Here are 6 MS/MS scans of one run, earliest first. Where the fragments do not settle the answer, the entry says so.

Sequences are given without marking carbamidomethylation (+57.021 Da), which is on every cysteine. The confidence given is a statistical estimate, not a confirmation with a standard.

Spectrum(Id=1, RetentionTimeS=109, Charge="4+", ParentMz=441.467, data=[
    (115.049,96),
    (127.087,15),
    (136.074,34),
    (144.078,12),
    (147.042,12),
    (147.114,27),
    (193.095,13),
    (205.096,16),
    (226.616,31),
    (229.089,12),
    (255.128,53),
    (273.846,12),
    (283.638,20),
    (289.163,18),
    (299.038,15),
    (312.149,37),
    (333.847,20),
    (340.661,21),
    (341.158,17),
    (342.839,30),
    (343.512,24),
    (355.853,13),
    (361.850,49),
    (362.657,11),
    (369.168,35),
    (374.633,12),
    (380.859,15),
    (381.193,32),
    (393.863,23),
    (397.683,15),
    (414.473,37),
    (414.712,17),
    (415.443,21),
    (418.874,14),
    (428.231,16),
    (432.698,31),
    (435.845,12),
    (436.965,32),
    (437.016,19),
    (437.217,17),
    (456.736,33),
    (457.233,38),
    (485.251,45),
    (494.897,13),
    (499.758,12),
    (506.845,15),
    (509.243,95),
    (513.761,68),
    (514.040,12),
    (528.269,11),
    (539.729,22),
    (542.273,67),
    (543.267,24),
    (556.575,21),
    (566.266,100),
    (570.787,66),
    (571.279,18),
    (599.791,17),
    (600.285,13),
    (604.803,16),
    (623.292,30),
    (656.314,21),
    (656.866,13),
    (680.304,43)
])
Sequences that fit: not identified
Observed mass: 1761.839 Da

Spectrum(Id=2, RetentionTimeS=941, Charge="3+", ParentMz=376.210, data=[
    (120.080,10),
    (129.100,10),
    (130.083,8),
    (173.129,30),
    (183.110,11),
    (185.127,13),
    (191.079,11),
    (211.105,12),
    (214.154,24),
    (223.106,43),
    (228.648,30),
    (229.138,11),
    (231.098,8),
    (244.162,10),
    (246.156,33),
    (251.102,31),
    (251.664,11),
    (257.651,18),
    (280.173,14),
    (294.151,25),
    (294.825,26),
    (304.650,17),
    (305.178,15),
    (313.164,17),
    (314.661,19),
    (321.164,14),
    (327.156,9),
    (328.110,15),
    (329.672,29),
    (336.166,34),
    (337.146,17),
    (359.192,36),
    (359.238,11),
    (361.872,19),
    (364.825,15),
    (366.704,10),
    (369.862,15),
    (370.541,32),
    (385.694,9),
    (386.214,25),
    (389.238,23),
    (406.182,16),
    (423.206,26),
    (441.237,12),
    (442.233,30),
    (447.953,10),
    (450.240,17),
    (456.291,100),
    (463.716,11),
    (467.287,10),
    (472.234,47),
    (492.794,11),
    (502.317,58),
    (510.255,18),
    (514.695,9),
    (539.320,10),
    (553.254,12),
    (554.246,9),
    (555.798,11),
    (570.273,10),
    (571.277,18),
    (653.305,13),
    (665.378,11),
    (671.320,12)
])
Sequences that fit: {"K[+43.0058]HNFTPLAR": "75%", "[+43.0058]-KHNFTPLAR": "10%"}
Too few site-determining ions to place the modification firmly.
Protein match: 3-ketoacyl-CoA thiolase, mitochondrial (ACAA2, P42765)
Taxon: Homo sapiens
Observed mass: 1125.608 Da
Fragment assignments (best match): 246.16: y2, 359.24: y3, 456.29: y4, 228.65: y4++, 423.21: b3, 570.27: b4, 671.32: b5, 336.17: b5++, 441.24: b7++, 539.32: y5-H2O, 406.18: b3-NH3, 553.25: b4-NH3, 653.31: b5-H2O, 327.16: b5-H2O++, 120.08: imm. F

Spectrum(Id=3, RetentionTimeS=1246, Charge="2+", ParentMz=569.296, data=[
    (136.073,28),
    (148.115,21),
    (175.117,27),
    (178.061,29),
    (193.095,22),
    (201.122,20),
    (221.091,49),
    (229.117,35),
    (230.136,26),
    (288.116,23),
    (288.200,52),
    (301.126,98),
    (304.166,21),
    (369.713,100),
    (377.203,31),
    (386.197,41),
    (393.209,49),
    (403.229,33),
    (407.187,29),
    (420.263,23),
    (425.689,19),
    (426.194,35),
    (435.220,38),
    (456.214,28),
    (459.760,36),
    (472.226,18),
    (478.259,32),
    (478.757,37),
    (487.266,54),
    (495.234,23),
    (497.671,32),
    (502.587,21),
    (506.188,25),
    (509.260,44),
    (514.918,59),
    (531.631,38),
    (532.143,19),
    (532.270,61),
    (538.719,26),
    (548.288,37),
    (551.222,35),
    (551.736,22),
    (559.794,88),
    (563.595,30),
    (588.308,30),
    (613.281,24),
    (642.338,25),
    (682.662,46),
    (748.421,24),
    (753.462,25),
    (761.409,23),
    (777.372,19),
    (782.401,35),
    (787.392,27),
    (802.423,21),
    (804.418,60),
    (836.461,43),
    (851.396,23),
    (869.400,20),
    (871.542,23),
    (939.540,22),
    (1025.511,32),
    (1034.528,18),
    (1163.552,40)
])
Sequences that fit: {"GYLTK[+43.0058]EDLR": "90%"}
Calculated mass: 1136.5826 Da
Cleavages seen: 7 of 8
Protein match: Protein S100-A10 (S100A10, P60903)
Taxon: Homo sapiens
Observed mass: 1136.577 Da
Fragment assignments: 175.12: y1, 288.20: y2, 403.23: y3, 532.27: y4, 804.42: y6, 221.09: b2, 435.22: b4, 386.20: y3-NH3, 787.39: y6-NH3, 588.31: b5-H2O, 193.10: a2, 136.07: imm. Y

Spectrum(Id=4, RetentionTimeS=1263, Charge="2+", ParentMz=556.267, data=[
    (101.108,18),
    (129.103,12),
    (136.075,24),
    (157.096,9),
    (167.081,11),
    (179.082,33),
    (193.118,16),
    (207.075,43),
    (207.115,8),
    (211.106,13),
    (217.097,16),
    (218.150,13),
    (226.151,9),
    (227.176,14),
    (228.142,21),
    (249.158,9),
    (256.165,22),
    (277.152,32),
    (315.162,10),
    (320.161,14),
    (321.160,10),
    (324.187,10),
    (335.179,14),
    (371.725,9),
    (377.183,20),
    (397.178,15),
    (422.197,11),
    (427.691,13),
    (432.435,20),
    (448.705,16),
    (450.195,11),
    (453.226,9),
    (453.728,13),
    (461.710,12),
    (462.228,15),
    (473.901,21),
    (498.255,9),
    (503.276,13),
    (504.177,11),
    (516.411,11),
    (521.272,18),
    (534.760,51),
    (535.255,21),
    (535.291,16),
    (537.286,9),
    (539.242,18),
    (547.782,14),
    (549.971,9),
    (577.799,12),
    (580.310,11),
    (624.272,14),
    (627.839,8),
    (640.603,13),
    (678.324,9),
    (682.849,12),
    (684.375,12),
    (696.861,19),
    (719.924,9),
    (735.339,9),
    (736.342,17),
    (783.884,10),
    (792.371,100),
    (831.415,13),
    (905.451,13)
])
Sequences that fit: {"[+43.0058]-YLGGTDDTVK": "90%"}
Calculated mass: 1110.5193 Da
Cleavages seen: 5 of 9
Protein match: Liver carboxylesterase 1 (CES1, P23141)
Taxon: Homo sapiens
Observed mass: 1110.519 Da
Fragment assignments: 678.32: y6, 735.34: y7, 792.37: y8, 905.45: y9, 453.23: y9++, 207.08: b1, 320.16: b2, 377.18: b3, 535.26: b5, 129.10: y1-H2O, 179.08: a1, 101.11: imm. K, 136.08: imm. Y

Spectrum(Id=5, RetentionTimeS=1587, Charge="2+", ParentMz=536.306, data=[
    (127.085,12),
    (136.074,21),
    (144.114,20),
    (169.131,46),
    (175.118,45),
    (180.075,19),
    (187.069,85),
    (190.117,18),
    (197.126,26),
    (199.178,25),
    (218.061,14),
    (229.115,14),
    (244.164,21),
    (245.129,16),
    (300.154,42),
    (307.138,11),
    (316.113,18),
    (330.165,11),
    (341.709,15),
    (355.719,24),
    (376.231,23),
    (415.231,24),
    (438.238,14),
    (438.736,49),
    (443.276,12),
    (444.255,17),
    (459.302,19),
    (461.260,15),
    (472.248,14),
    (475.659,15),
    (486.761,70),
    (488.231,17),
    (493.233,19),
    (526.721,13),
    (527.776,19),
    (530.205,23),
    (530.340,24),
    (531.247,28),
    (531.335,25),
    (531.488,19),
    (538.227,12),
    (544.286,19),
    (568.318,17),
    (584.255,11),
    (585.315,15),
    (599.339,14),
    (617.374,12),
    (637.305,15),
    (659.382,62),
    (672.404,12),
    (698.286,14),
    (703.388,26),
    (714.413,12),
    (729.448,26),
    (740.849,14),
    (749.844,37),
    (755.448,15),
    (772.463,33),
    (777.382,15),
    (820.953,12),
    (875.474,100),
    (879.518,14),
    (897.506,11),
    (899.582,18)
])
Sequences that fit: {"GELLEAIK[+43.0058]R": "90%"}
Calculated mass: 1070.6084 Da
Cleavages seen: 6 of 8
Protein match: Superoxide dismutase [Mn], mitochondrial (SOD2, P04179)
Taxon: Homo sapiens
Observed mass: 1070.597 Da
Fragment assignments: 175.12: y1, 459.30: y3, 530.34: y4, 659.38: y5, 772.46: y6, 443.28: y7++, 187.07: b2, 300.15: b3, 897.51: b8, 755.45: y6-NH3

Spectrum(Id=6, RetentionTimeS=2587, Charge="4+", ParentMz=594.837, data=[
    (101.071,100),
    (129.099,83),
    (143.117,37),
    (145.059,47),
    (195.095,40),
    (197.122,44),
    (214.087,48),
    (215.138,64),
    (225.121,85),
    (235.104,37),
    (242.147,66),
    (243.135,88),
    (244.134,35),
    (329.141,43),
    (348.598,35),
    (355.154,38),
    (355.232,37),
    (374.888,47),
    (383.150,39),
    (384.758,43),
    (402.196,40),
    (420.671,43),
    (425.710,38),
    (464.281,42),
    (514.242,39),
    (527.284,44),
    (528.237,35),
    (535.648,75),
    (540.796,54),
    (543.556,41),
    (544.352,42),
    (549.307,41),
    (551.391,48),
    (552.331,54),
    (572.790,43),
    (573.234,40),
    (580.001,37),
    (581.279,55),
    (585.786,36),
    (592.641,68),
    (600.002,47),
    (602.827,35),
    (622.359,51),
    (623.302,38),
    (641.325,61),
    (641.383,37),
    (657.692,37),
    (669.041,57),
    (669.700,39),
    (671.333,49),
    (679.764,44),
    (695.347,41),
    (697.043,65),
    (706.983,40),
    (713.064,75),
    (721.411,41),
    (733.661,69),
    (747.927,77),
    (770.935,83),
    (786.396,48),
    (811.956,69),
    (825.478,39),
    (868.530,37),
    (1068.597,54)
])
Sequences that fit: {"LQLN[+0.9840]GNLQLELAQVLAQERPK": "40%", "LQLNGN[+0.9840]LQLELAQVLAQERPK": "15%"}
Too few site-determining ions to place the modification firmly.
Observed mass: 2375.319 Da
Fragment assignments (best match): 1068.60: y9, 747.93: y13++, 811.96: y14++, 242.15: b2, 355.23: b3, 527.28: b5, 641.33: b6, 129.10: y1-H2O, 225.12: b2-NH3, 623.30: b6-H2O, 101.07: imm. Q

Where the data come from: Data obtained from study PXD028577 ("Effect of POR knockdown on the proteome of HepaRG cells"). The sample originates from Homo sapiens. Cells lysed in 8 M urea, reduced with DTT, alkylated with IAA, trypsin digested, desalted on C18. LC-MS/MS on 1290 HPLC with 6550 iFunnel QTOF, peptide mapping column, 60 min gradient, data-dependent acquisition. Experimental condition: strain: HepaRG; material: differentiated HepaRG cells; genotype: vector control. Digestion protease: trypsin. Acquisition was done on 6550 iFunnel Q-TOF LC/MS.